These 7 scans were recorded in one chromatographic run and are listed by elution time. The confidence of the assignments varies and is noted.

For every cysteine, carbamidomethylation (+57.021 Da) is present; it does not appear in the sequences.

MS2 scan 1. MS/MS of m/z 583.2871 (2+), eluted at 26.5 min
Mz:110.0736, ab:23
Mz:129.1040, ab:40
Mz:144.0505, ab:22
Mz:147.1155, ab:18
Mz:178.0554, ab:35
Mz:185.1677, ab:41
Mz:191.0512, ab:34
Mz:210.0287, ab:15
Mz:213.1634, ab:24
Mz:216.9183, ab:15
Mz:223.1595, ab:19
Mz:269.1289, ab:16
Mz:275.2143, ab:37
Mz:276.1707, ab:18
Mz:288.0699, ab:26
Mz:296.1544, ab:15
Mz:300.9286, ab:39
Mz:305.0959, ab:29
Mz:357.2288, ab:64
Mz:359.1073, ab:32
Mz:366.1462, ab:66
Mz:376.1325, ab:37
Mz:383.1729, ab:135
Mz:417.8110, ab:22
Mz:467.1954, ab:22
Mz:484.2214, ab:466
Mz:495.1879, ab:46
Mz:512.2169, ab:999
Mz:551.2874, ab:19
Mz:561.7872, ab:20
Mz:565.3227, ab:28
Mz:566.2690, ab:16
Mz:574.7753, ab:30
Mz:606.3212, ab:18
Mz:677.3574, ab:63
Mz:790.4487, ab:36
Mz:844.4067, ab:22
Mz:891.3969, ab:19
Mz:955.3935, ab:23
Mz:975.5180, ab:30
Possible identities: {"[Carbamyl]-M[Oxidation]NALAESDKK": "40%"}
Fragment ions:
Mz:110.0736, ab:23, annotation:unassigned
Mz:129.1040, ab:40, annotation:y1-H2O
Mz:144.0505, ab:22, annotation:unassigned
Mz:147.1155, ab:18, annotation:y1
Mz:178.0554, ab:35, annotation:unassigned
Mz:185.1677, ab:41, annotation:unassigned
Mz:191.0512, ab:34, annotation:b1
Mz:210.0287, ab:15, annotation:unassigned
Mz:213.1634, ab:24, annotation:unassigned
Mz:216.9183, ab:15, annotation:unassigned
Mz:223.1595, ab:19, annotation:unassigned
Mz:269.1289, ab:16, annotation:unassigned
Mz:275.2143, ab:37, annotation:y2
Mz:276.1707, ab:18, annotation:unassigned
Mz:288.0699, ab:26, annotation:b2-NH3
Mz:296.1544, ab:15, annotation:unassigned
Mz:300.9286, ab:39, annotation:unassigned
Mz:305.0959, ab:29, annotation:b2
Mz:357.2288, ab:64, annotation:unassigned
Mz:359.1073, ab:32, annotation:b3-NH3
Mz:366.1462, ab:66, annotation:unassigned
Mz:376.1325, ab:37, annotation:b3
Mz:383.1729, ab:135, annotation:unassigned
Mz:417.8110, ab:22, annotation:unassigned
Mz:467.1954, ab:22, annotation:unassigned
Mz:484.2214, ab:466, annotation:unassigned
Mz:495.1879, ab:46, annotation:unassigned
Mz:512.2169, ab:999, annotation:unassigned
Mz:551.2874, ab:19, annotation:p-CH4SO++
Mz:561.7872, ab:20, annotation:unassigned
Mz:565.3227, ab:28, annotation:unassigned
Mz:566.2690, ab:16, annotation:unassigned
Mz:574.7753, ab:30, annotation:p-NH3++
Mz:606.3212, ab:18, annotation:y5
Mz:677.3574, ab:63, annotation:y6
Mz:790.4487, ab:36, annotation:y7
Mz:844.4067, ab:22, annotation:unassigned
Mz:891.3969, ab:19, annotation:unassigned
Mz:955.3935, ab:23, annotation:unassigned
Mz:975.5180, ab:30, annotation:y9

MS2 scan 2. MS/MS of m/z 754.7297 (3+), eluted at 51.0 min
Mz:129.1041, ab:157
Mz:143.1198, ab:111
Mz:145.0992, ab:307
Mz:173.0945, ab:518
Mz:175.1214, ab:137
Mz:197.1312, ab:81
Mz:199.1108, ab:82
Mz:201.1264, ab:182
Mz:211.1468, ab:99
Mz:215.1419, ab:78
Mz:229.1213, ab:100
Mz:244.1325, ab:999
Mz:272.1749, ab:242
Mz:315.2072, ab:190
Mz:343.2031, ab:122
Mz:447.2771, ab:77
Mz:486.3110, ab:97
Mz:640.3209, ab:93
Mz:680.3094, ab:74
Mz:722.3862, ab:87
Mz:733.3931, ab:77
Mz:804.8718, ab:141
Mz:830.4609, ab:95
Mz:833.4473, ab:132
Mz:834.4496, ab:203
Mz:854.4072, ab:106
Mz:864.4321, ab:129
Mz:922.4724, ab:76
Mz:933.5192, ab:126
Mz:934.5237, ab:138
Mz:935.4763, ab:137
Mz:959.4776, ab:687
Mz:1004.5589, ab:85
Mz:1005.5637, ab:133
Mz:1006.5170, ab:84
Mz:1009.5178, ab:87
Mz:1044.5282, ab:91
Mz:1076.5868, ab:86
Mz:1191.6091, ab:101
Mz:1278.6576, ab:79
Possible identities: {"TAAVPIVHMMDTAAEEGNFKK as its M+2 isotope": "90%"}
Elemental formula: C98H158N26O31S2; Calculated monoisotopic mass: 2259.1028 Da; Bonds covered: 7 of 20
Fragment ions:
Mz:129.1041, ab:157, annotation:y1-H2O
Mz:143.1198, ab:111, annotation:unassigned
Mz:145.0992, ab:307, annotation:a2
Mz:173.0945, ab:518, annotation:b2
Mz:175.1214, ab:137, annotation:unassigned
Mz:197.1312, ab:81, annotation:int(VP)
Mz:199.1108, ab:82, annotation:unassigned
Mz:201.1264, ab:182, annotation:unassigned
Mz:211.1468, ab:99, annotation:int(PI)
Mz:215.1419, ab:78, annotation:unassigned
Mz:229.1213, ab:100, annotation:unassigned
Mz:244.1325, ab:999, annotation:b3
Mz:272.1749, ab:242, annotation:unassigned
Mz:315.2072, ab:190, annotation:a4
Mz:343.2031, ab:122, annotation:b4
Mz:447.2771, ab:77, annotation:int(PIVH)
Mz:486.3110, ab:97, annotation:unassigned
Mz:640.3209, ab:93, annotation:unassigned
Mz:680.3094, ab:74, annotation:unassigned
Mz:722.3862, ab:87, annotation:y6
Mz:733.3931, ab:77, annotation:unassigned
Mz:804.8718, ab:141, annotation:y14++
Mz:830.4609, ab:95, annotation:unassigned
Mz:833.4473, ab:132, annotation:unassigned
Mz:834.4496, ab:203, annotation:unassigned
Mz:854.4072, ab:106, annotation:y15++
Mz:864.4321, ab:129, annotation:unassigned
Mz:922.4724, ab:76, annotation:y8
Mz:933.5192, ab:126, annotation:unassigned
Mz:934.5237, ab:138, annotation:unassigned
Mz:935.4763, ab:137, annotation:unassigned
Mz:959.4776, ab:687, annotation:y17++
Mz:1004.5589, ab:85, annotation:unassigned
Mz:1005.5637, ab:133, annotation:unassigned
Mz:1006.5170, ab:84, annotation:unassigned
Mz:1009.5178, ab:87, annotation:unassigned
Mz:1044.5282, ab:91, annotation:y19++
Mz:1076.5868, ab:86, annotation:unassigned
Mz:1191.6091, ab:101, annotation:unassigned
Mz:1278.6576, ab:79, annotation:unassigned

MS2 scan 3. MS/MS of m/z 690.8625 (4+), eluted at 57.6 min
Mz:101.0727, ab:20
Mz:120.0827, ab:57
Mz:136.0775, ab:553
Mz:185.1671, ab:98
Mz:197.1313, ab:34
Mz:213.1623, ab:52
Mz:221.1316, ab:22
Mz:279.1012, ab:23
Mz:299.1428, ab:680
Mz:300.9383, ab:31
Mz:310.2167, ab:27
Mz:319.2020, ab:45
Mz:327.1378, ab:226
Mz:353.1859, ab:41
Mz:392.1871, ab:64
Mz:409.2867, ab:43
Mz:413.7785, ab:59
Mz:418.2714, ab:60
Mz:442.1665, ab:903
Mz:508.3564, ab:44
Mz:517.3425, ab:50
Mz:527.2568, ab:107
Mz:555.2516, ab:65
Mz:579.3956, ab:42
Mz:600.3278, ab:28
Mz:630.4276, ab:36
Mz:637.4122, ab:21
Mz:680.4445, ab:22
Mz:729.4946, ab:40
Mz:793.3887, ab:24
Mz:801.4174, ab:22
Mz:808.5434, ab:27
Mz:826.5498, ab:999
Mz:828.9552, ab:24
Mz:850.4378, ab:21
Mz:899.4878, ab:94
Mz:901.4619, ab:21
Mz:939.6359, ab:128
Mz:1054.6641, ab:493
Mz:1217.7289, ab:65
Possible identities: none found

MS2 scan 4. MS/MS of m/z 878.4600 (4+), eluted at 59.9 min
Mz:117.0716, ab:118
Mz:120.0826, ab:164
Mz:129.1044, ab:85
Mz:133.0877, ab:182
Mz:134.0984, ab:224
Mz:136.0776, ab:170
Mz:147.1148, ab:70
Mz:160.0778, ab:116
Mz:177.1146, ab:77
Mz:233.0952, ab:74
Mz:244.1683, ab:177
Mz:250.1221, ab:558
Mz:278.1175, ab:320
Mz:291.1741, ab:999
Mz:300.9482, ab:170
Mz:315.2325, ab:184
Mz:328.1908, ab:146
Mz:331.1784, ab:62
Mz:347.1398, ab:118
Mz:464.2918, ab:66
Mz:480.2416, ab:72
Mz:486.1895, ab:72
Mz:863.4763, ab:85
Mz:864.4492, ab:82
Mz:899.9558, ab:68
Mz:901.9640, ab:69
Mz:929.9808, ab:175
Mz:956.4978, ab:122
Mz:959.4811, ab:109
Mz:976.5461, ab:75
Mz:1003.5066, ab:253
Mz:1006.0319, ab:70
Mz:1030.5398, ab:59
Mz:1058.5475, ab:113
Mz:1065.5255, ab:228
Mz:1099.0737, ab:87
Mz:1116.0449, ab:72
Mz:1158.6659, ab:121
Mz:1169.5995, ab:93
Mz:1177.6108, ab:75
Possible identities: {"AVDKETSLDVIGFQFGPVADEMNKDAEVSLVGK as its M+2 isotope": "60%"}
Fragment ions:
Mz:117.0716, ab:118, annotation:unassigned
Mz:120.0826, ab:164, annotation:F immonium
Mz:129.1044, ab:85, annotation:y1-H2O
Mz:133.0877, ab:182, annotation:unassigned
Mz:134.0984, ab:224, annotation:unassigned
Mz:136.0776, ab:170, annotation:unassigned
Mz:147.1148, ab:70, annotation:y1
Mz:160.0778, ab:116, annotation:unassigned
Mz:177.1146, ab:77, annotation:unassigned
Mz:233.0952, ab:74, annotation:unassigned
Mz:244.1683, ab:177, annotation:unassigned
Mz:250.1221, ab:558, annotation:unassigned
Mz:278.1175, ab:320, annotation:unassigned
Mz:291.1741, ab:999, annotation:unassigned
Mz:300.9482, ab:170, annotation:unassigned
Mz:315.2325, ab:184, annotation:unassigned
Mz:328.1908, ab:146, annotation:unassigned
Mz:331.1784, ab:62, annotation:unassigned
Mz:347.1398, ab:118, annotation:unassigned
Mz:464.2918, ab:66, annotation:unassigned
Mz:480.2416, ab:72, annotation:b9++
Mz:486.1895, ab:72, annotation:unassigned
Mz:863.4763, ab:85, annotation:unassigned
Mz:864.4492, ab:82, annotation:unassigned
Mz:899.9558, ab:68, annotation:unassigned
Mz:901.9640, ab:69, annotation:unassigned
Mz:929.9808, ab:175, annotation:y18++
Mz:956.4978, ab:122, annotation:unassigned
Mz:959.4811, ab:109, annotation:b9
Mz:976.5461, ab:75, annotation:unassigned
Mz:1003.5066, ab:253, annotation:y19++
Mz:1006.0319, ab:70, annotation:unassigned
Mz:1030.5398, ab:59, annotation:unassigned
Mz:1058.5475, ab:113, annotation:b10
Mz:1065.5255, ab:228, annotation:unassigned
Mz:1099.0737, ab:87, annotation:unassigned
Mz:1116.0449, ab:72, annotation:unassigned
Mz:1158.6659, ab:121, annotation:unassigned
Mz:1169.5995, ab:93, annotation:y22++
Mz:1177.6108, ab:75, annotation:unassigned

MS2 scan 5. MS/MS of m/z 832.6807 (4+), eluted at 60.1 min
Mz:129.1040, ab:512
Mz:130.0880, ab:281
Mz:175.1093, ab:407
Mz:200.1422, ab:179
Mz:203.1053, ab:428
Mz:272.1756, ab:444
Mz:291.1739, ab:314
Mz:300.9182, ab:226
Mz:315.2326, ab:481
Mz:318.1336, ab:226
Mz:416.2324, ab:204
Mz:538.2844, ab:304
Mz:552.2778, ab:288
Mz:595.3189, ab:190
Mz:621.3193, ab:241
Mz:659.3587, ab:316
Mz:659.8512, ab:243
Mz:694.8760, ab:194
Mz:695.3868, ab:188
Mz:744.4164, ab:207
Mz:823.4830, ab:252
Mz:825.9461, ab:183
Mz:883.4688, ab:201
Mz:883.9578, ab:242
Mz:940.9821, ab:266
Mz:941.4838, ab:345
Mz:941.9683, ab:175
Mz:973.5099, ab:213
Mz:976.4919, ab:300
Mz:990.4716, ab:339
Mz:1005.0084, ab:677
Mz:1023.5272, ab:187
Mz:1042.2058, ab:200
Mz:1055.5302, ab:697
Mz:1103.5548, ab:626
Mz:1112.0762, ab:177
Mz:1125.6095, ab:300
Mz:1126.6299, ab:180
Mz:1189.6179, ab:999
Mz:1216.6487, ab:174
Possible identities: {"TTDMDKIQGLITGADDYVAKPFNPLEVM[Oxidation]AR as its M+2 isotope": "90%"}
Elemental formula: C145H233N37O48S2; Calculated monoisotopic mass: 3324.6370 Da; Bonds covered: 16 of 29
Fragment ions:
Mz:129.1040, ab:512, annotation:unassigned
Mz:130.0880, ab:281, annotation:unassigned
Mz:175.1093, ab:407, annotation:a2
Mz:200.1422, ab:179, annotation:int(AK)
Mz:203.1053, ab:428, annotation:b2
Mz:272.1756, ab:444, annotation:unassigned
Mz:291.1739, ab:314, annotation:unassigned
Mz:300.9182, ab:226, annotation:unassigned
Mz:315.2326, ab:481, annotation:unassigned
Mz:318.1336, ab:226, annotation:b3
Mz:416.2324, ab:204, annotation:y7++
Mz:538.2844, ab:304, annotation:unassigned
Mz:552.2778, ab:288, annotation:b10++
Mz:595.3189, ab:190, annotation:y10++
Mz:621.3193, ab:241, annotation:y5
Mz:659.3587, ab:316, annotation:y11++
Mz:659.8512, ab:243, annotation:unassigned
Mz:694.8760, ab:194, annotation:y12++
Mz:695.3868, ab:188, annotation:unassigned
Mz:744.4164, ab:207, annotation:y13++
Mz:823.4830, ab:252, annotation:unassigned
Mz:825.9461, ab:183, annotation:y14++
Mz:883.4688, ab:201, annotation:y15++
Mz:883.9578, ab:242, annotation:unassigned
Mz:940.9821, ab:266, annotation:y16++
Mz:941.4838, ab:345, annotation:y16++ isotope
Mz:941.9683, ab:175, annotation:unassigned
Mz:973.5099, ab:213, annotation:unassigned
Mz:976.4919, ab:300, annotation:y17++
Mz:990.4716, ab:339, annotation:b9
Mz:1005.0084, ab:677, annotation:y18++
Mz:1023.5272, ab:187, annotation:y19-CH4SO++
Mz:1042.2058, ab:200, annotation:unassigned
Mz:1055.5302, ab:697, annotation:y19++
Mz:1103.5548, ab:626, annotation:b10
Mz:1112.0762, ab:177, annotation:y20++
Mz:1125.6095, ab:300, annotation:unassigned
Mz:1126.6299, ab:180, annotation:unassigned
Mz:1189.6179, ab:999, annotation:y10
Mz:1216.6487, ab:174, annotation:b11

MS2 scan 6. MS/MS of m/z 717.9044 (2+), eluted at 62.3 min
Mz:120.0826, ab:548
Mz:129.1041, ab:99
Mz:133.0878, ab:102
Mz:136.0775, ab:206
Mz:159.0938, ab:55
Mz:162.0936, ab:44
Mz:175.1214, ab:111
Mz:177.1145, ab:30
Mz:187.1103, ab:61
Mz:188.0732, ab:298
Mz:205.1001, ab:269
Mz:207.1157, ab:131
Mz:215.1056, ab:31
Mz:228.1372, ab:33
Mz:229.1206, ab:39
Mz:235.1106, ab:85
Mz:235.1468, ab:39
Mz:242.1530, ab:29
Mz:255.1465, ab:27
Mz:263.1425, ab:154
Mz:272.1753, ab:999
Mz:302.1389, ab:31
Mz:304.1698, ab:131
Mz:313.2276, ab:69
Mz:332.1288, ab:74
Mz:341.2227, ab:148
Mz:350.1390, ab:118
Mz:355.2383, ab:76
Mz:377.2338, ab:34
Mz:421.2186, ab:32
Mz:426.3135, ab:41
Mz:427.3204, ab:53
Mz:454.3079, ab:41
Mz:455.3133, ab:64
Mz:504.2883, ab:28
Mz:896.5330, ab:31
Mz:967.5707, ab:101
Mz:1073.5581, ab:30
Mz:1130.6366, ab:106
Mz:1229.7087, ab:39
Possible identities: {"AKNIGGEILAYVW as its M+1 isotope": "85%"}
Elemental formula: C68H104N16O18; Calculated monoisotopic mass: 1432.7715 Da; Bonds covered: 4 of 12
Fragment ions:
Mz:120.0826, ab:548, annotation:unassigned
Mz:129.1041, ab:99, annotation:unassigned
Mz:133.0878, ab:102, annotation:unassigned
Mz:136.0775, ab:206, annotation:Y immonium
Mz:159.0938, ab:55, annotation:W immonium
Mz:162.0936, ab:44, annotation:unassigned
Mz:175.1214, ab:111, annotation:unassigned
Mz:177.1145, ab:30, annotation:unassigned
Mz:187.1103, ab:61, annotation:unassigned
Mz:188.0732, ab:298, annotation:unassigned
Mz:205.1001, ab:269, annotation:y1
Mz:207.1157, ab:131, annotation:unassigned
Mz:215.1056, ab:31, annotation:unassigned
Mz:228.1372, ab:33, annotation:int(IGG)
Mz:229.1206, ab:39, annotation:unassigned
Mz:235.1106, ab:85, annotation:unassigned
Mz:235.1468, ab:39, annotation:unassigned
Mz:242.1530, ab:29, annotation:unassigned
Mz:255.1465, ab:27, annotation:unassigned
Mz:263.1425, ab:154, annotation:unassigned
Mz:272.1753, ab:999, annotation:unassigned
Mz:302.1389, ab:31, annotation:unassigned
Mz:304.1698, ab:131, annotation:y2
Mz:313.2276, ab:69, annotation:unassigned
Mz:332.1288, ab:74, annotation:unassigned
Mz:341.2227, ab:148, annotation:unassigned
Mz:350.1390, ab:118, annotation:unassigned
Mz:355.2383, ab:76, annotation:unassigned
Mz:377.2338, ab:34, annotation:unassigned
Mz:421.2186, ab:32, annotation:unassigned
Mz:426.3135, ab:41, annotation:unassigned
Mz:427.3204, ab:53, annotation:unassigned
Mz:454.3079, ab:41, annotation:unassigned
Mz:455.3133, ab:64, annotation:unassigned
Mz:504.2883, ab:28, annotation:unassigned
Mz:896.5330, ab:31, annotation:b9
Mz:967.5707, ab:101, annotation:b10
Mz:1073.5581, ab:30, annotation:unassigned
Mz:1130.6366, ab:106, annotation:b11
Mz:1229.7087, ab:39, annotation:b12

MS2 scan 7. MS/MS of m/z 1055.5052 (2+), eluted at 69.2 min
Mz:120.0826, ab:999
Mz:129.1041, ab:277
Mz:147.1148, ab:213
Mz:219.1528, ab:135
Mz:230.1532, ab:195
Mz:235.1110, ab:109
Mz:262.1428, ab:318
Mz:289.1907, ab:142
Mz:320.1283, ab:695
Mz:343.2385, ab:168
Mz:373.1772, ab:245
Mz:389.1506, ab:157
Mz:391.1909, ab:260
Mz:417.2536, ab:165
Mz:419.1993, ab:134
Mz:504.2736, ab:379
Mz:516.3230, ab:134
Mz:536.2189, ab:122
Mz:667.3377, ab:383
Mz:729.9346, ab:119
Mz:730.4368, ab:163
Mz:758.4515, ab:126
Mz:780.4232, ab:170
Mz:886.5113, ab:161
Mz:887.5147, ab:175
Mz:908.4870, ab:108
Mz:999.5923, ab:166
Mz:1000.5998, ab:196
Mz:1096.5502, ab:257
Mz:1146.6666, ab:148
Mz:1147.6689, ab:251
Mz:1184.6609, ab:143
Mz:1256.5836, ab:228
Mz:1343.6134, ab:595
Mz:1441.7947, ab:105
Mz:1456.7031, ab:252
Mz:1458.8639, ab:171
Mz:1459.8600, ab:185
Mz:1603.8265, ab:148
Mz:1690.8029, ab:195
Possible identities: {"GDFVSFLSCGMQLYLEDK as its M+1 isotope": "99%"}
Elemental formula: C94H141N21O30S2; Calculated monoisotopic mass: 2107.9595 Da; Bonds covered: 13 of 17
Fragment ions:
Mz:120.0826, ab:999, annotation:F immonium
Mz:129.1041, ab:277, annotation:y1-H2O
Mz:147.1148, ab:213, annotation:y1
Mz:219.1528, ab:135, annotation:unassigned
Mz:230.1532, ab:195, annotation:unassigned
Mz:235.1110, ab:109, annotation:int(SF)
Mz:262.1428, ab:318, annotation:y2
Mz:289.1907, ab:142, annotation:unassigned
Mz:320.1283, ab:695, annotation:b3
Mz:343.2385, ab:168, annotation:unassigned
Mz:373.1772, ab:245, annotation:y3-H2O
Mz:389.1506, ab:157, annotation:unassigned
Mz:391.1909, ab:260, annotation:y3
Mz:417.2536, ab:165, annotation:unassigned
Mz:419.1993, ab:134, annotation:b4
Mz:504.2736, ab:379, annotation:y4
Mz:516.3230, ab:134, annotation:unassigned
Mz:536.2189, ab:122, annotation:unassigned
Mz:667.3377, ab:383, annotation:y5
Mz:729.9346, ab:119, annotation:unassigned
Mz:730.4368, ab:163, annotation:unassigned
Mz:758.4515, ab:126, annotation:unassigned
Mz:780.4232, ab:170, annotation:y6
Mz:886.5113, ab:161, annotation:unassigned
Mz:887.5147, ab:175, annotation:unassigned
Mz:908.4870, ab:108, annotation:y7
Mz:999.5923, ab:166, annotation:unassigned
Mz:1000.5998, ab:196, annotation:unassigned
Mz:1096.5502, ab:257, annotation:y9
Mz:1146.6666, ab:148, annotation:unassigned
Mz:1147.6689, ab:251, annotation:unassigned
Mz:1184.6609, ab:143, annotation:unassigned
Mz:1256.5836, ab:228, annotation:y10
Mz:1343.6134, ab:595, annotation:y11
Mz:1441.7947, ab:105, annotation:unassigned
Mz:1456.7031, ab:252, annotation:y12
Mz:1458.8639, ab:171, annotation:unassigned
Mz:1459.8600, ab:185, annotation:unassigned
Mz:1603.8265, ab:148, annotation:unassigned
Mz:1690.8029, ab:195, annotation:y14

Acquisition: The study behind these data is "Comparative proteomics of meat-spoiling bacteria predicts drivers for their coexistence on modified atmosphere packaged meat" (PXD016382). Recorded for this sample: material: bacterial cells; medium: meat simulation medium; time: exponential growth phase. The proteins had been digested by trypsin. Fragmentation: HCD; instrument: Q Exactive HF-X.